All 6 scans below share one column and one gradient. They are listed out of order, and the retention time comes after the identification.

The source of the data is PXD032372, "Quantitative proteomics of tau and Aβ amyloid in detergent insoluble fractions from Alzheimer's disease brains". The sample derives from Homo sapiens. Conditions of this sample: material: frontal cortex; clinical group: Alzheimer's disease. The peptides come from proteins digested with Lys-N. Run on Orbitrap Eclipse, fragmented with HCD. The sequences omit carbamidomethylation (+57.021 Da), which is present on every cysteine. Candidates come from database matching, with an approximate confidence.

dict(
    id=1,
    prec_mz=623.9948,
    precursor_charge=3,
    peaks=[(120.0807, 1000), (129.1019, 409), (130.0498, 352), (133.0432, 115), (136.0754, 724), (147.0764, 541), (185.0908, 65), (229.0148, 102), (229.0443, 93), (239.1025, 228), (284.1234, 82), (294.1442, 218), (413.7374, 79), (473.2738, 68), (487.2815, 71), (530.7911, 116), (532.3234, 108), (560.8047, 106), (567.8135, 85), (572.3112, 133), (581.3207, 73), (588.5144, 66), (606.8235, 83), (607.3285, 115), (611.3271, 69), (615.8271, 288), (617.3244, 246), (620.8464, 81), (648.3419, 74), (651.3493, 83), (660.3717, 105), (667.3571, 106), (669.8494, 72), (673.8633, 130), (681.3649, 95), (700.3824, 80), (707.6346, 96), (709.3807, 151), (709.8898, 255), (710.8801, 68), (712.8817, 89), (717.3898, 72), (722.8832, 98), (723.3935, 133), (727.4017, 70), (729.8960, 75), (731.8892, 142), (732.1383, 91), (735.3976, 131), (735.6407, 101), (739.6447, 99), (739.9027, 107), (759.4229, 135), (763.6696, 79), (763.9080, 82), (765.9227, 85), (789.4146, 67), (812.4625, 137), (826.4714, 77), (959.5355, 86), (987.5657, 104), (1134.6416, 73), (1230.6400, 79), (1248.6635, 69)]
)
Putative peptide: KDRLVAEFTTSLTNFQ
Estimated probability: 99%
Peak identities: 120.0807 imm(F), 130.0498 y1-NH3+, 147.0764 y1+, 294.1442 y2+, 530.7911 b9++, 572.3112 b10-H2O++, 581.3207 b10++, 615.8271 b11-H2O++, 681.3649 b12++, 722.8832 b13-H2O++, 723.3935 b13-NH3++, 731.8892 b13++, 812.4625 b7+, 959.5355 b8+, 1230.6400 b11-H2O+, 1248.6635 b11+
Elution time: 85.6 minutes

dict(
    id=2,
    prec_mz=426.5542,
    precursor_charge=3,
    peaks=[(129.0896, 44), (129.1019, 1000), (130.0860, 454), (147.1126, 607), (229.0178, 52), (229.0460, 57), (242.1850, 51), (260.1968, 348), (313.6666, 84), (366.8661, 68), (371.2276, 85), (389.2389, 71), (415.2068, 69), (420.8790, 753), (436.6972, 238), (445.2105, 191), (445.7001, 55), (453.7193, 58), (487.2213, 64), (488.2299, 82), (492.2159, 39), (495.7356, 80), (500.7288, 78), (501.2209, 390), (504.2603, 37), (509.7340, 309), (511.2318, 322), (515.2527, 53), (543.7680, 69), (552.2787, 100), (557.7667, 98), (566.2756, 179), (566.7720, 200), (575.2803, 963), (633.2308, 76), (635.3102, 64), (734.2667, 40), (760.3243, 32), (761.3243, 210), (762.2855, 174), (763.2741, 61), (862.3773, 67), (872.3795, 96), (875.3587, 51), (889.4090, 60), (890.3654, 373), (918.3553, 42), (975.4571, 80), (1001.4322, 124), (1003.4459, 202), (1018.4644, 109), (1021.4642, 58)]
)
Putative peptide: KKDRDMDELK
Estimated probability: 99%
Peak identities: 129.1019 b2++, 130.0860 y1-NH3+, 147.1126 y1+, 242.1850 y2-H2O+, 260.1968 y2+, 313.6666 b5-NH3++, 371.2276 y3-H2O+, 389.2389 y3+, 420.8790 precursor-NH3+++, 436.6972 b7-NH3++, 445.2105 b7++, 453.7193 y7++, 500.7288 b8-H2O++, 501.2209 b8-NH3++, 504.2603 y4+, 509.7340 b8++, 511.2318 y8++, 515.2527 internal KDRD, 557.7667 b9-NH3++, 566.2756 b9++, 566.7720 y9-NH3++, 575.2803 y9++, 635.3102 y5+, 889.4090 b7+, 1001.4322 b8-NH3+, 1003.4459 y8-H2O+, 1018.4644 b8+, 1021.4642 y8+
Elution time: 17.6 minutes

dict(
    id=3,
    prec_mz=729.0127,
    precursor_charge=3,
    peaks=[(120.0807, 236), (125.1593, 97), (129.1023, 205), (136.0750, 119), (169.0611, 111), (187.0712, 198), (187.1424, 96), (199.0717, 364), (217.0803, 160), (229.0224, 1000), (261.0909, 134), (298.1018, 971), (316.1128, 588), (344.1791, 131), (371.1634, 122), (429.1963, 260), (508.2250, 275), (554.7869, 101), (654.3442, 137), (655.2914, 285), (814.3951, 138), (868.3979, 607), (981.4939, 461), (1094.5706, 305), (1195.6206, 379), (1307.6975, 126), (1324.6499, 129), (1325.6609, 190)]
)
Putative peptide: [Acetyl]-GSELETAMETLINVFHAHSG
Estimated probability: 99%
Peak identities: 120.0807 imm(F), 169.0611 b2-H2O+, 187.0712 b2+, 199.0717 internal SE-H2O, 217.0803 internal SE, 261.0909 internal ME, 298.1018 b3-H2O+, 316.1128 b3+, 344.1791 internal LET, 371.1634 y4+, 429.1963 b4+, 508.2250 y5+, 655.2914 y6+, 814.3951 y15++, 868.3979 y8+, 981.4939 y9+, 1094.5706 y10+, 1195.6206 y11+, 1324.6499 y12+, 1325.6609 y12+ M+1
Elution time: 110.7 minutes

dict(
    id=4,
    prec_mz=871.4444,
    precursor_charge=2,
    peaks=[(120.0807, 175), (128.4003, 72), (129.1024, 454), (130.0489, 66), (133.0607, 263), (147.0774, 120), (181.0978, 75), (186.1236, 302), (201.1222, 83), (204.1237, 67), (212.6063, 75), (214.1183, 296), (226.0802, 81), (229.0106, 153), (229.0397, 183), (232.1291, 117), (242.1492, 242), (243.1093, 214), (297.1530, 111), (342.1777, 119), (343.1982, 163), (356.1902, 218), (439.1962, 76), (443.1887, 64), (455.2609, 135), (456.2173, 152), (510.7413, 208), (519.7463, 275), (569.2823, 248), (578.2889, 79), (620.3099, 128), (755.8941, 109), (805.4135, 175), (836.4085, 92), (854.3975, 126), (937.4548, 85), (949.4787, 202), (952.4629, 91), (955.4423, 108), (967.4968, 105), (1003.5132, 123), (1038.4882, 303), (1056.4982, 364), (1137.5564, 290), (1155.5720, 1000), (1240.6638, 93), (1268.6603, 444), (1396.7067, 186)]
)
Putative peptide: KFTAGDFSTTVIQNVN
Estimated probability: 99%
Peak identities: 120.0807 imm(F), 133.0607 y1+, 201.1222 internal TV, 214.1183 y2-H2O+, 232.1291 y2+, 242.1492 internal IQ, 243.1093 internal QN, 342.1777 internal QNV, 356.1902 internal IQN, 455.2609 internal VIQN, 456.2173 y4-H2O+, 519.7463 b10-H2O++, 569.2823 b11-H2O++, 578.2889 b11++, 620.3099 b6+, 755.8941 b14++, 805.4135 b15++, 836.4085 b8-H2O+, 854.3975 b8+, 937.4548 b9-H2O+, 955.4423 b9+, 1038.4882 b10-H2O+, 1056.4982 b10+, 1137.5564 b11-H2O+, 1155.5720 b11+, 1240.6638 a12+, 1268.6603 b12+, 1396.7067 b13+
Elution time: 77.7 minutes

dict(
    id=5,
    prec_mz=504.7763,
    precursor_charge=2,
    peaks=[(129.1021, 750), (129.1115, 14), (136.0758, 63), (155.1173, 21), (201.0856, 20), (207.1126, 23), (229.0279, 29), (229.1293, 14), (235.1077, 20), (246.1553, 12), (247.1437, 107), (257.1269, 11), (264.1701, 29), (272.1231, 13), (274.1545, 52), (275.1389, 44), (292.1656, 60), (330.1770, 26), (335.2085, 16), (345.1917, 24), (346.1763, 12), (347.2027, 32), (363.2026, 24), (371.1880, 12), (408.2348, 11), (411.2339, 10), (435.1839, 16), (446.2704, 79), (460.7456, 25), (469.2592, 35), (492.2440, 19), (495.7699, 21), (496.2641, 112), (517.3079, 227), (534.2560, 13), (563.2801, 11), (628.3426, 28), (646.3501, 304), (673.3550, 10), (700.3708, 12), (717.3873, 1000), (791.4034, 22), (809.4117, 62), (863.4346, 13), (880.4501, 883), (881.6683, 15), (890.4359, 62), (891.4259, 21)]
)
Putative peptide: KYAEAVTRA
Estimated probability: 99%
Peak identities: 129.1115 imm(R), 136.0758 imm(Y), 201.0856 internal AE, 207.1126 internal YA-CO, 229.1293 y2-NH3+, 235.1077 internal YA, 246.1553 y2+, 264.1701 a2+, 272.1231 internal AEA, 274.1545 b2-H2O+, 275.1389 b2-NH3+, 292.1656 b2+, 330.1770 y3-NH3+, 335.2085 a3+, 345.1917 b3-H2O+, 346.1763 b3-NH3+, 347.2027 y3+, 363.2026 b3+, 435.1839 internal YAEA, 446.2704 y4+, 492.2440 b4+, 495.7699 precursor-H2O++, 496.2641 precursor-NH3++, 517.3079 y5+, 563.2801 b5+, 628.3426 y6-H2O+, 646.3501 y6+, 717.3873 y7+, 880.4501 y8+
Elution time: 21.1 minutes

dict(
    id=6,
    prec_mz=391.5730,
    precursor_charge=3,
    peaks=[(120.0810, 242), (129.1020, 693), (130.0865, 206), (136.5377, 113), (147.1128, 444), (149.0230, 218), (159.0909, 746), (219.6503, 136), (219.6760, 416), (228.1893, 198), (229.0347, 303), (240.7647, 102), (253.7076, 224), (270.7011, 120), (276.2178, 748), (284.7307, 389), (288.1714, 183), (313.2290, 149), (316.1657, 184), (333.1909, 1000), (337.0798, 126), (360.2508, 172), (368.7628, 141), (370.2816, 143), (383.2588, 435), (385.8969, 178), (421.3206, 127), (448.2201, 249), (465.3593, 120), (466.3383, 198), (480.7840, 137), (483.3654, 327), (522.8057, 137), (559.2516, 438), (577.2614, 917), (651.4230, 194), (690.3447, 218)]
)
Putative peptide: KKILIEDWK
Estimated probability: 99%
Peak identities: 129.1020 b2++, 130.0865 y1-NH3+, 147.1128 y1+, 159.0909 imm(W), 316.1657 y2-NH3+, 333.1909 y2+, 370.2816 b3+, 385.8969 precursor-NH3+++, 448.2201 y3+, 465.3593 b4-H2O+, 466.3383 b4-NH3+, 483.3654 b4+, 522.8057 y8++, 559.2516 y4-H2O+, 577.2614 y4+, 690.3447 y5+
Elution time: 39.2 minutes